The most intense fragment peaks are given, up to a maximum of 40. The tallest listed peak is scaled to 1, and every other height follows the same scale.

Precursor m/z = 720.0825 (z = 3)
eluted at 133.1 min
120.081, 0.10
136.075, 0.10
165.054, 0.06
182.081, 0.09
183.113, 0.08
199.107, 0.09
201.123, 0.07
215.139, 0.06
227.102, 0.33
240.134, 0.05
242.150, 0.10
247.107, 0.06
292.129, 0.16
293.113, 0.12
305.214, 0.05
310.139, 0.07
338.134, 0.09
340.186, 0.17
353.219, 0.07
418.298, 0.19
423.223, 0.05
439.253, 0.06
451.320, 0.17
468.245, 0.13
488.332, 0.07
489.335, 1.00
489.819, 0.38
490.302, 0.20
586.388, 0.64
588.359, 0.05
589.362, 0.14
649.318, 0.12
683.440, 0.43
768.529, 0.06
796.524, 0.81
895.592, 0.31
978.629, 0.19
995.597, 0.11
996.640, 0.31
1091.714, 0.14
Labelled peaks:
| m/z | ion |
|---|---|
| 182.081 | y1 +Y |
| 310.139 | y2 +Q |
| 423.223 | y3 +L |
| 649.318 | y5 +PE |
| 418.298 | b1 +[TMTpro]-L |
| 489.335 | b2 +A |
| 586.388 | b3 +P |
| 683.440 | b4 +P |
| 796.524 | b5 +L |
| 895.592 | b6 +V |
| 996.640 | b7 +T |
| 292.129 | y2-H2O |
| 293.113 | y2-NH3 |
| 978.629 | b7-H2O |
| 1091.714 | b8-H2O |
| 768.529 | a5 |
| 183.113 | internal-VT-H2O |
| 199.107 | internal-EP-CO |
| 201.123 | internal-VT |
| 215.139 | internal-TL |
| 227.102 | internal-EP |
| 242.150 | internal-LQ |
| 340.186 | internal-PEL |
| 468.245 | internal-PELQ |
| 136.075 | Y immonium |
| 305.214 | intact tag |
Candidates, best first:
1. [TMTpro]-LAPPLVTLLSAEPELQY - confident
Formula: C95[13C]7H165N19[15N]2O29 | Mass error: -0.0 ppm | Intensity explained: 78% | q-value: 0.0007 | From protein: AP-1 complex subunit beta-1 (Ap1b1, O35643) | Protein positions: 284-300 | Measured neutral mass: 2157.226 Da | Stretches of unproven order: L8-E12, P13-E14

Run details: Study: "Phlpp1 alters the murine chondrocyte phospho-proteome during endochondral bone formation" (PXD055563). Sample from Mus musculus. Digested with trypsin. The mass spectrometer used for acquisition was Orbitrap Fusion Lumos.